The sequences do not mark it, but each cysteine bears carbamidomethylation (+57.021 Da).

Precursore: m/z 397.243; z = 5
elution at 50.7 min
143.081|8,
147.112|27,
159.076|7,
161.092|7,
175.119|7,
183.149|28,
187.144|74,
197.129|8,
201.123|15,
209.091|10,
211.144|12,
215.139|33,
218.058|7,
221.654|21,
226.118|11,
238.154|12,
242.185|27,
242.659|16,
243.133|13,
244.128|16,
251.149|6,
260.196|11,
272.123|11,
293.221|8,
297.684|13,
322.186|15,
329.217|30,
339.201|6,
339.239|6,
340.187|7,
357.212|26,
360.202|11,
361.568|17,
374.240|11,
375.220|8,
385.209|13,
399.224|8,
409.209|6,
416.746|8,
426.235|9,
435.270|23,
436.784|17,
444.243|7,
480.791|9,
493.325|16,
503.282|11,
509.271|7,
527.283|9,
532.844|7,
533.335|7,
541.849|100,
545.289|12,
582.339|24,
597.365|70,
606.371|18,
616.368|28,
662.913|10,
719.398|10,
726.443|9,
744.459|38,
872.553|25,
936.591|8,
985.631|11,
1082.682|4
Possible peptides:
1. IKDLSTIEPLKKLENLK (prob. 0.99)
Backbone bonds with an ion: 13 of 16 | Protein match: Acidic leucine-rich nuclear phosphoprotein 32 family member A (ANP32A, P39687) | Position in protein: 100-116 | Species: Homo sapiens | Precursor neutral mass: 1981.179 Da
Labelled peaks:
143.081|8 ?,
147.112|27 y1,
159.076|7 ?,
161.092|7 ?,
175.119|7 ?,
183.149|28 internal PL-CO,
187.144|74 internal TI-CO,
197.129|8 internal TI-H2O,
201.123|15 internal LS,
209.091|10 ?,
211.144|12 internal PL,
215.139|33 internal TI,
218.058|7 ?,
221.654|21 ?,
226.118|11 ?,
238.154|12 ?,
242.185|27 b2,
242.659|16 ?,
243.133|13 internal IE,
244.128|16 internal KD,
251.149|6 ?,
260.196|11 y2,
272.123|11 ?,
293.221|8 ?,
297.684|13 ?,
322.186|15 ?,
329.217|30 y8³⁺,
339.201|6 b3-H2O,
339.239|6 internal PLK,
340.187|7 b3-NH3,
357.212|26 b3,
360.202|11 ?,
361.568|17 y9³⁺,
374.240|11 y3,
375.220|8 ?,
385.209|13 ?,
399.224|8 ?,
409.209|6 ?,
416.746|8 ?,
426.235|9 ?,
435.270|23 ?,
436.784|17 y7²⁺,
444.243|7 internal KDLS,
480.791|9 ?,
493.325|16 y8²⁺,
503.282|11 y4,
509.271|7 ?,
527.283|9 ?,
532.844|7 y9-H2O²⁺,
533.335|7 y9-NH3²⁺,
541.849|100 y9²⁺,
545.289|12 ?,
582.339|24 ?,
597.365|70 y10-H2O²⁺,
606.371|18 y10²⁺,
616.368|28 y5,
662.913|10 y11²⁺,
719.398|10 ?,
726.443|9 y6-H2O,
744.459|38 y6,
872.553|25 y7,
936.591|8 ?,
985.631|11 y8,
1082.682|4 y9

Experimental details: The material is from Homo sapiens. Proteomic study of a single rheumatoid arthritis patient with inadequate response to DMARDs, sampled before and after 4 months of IL6 receptor inhibition with tocilizumab. Five leukocyte populations (CD14, CD4, CD8, CD19, CD56) were isolated by positive enrichment and profiled, with three replicate runs per population and time point. Proteolysis: trypsin. Fragment ions were generated by HCD.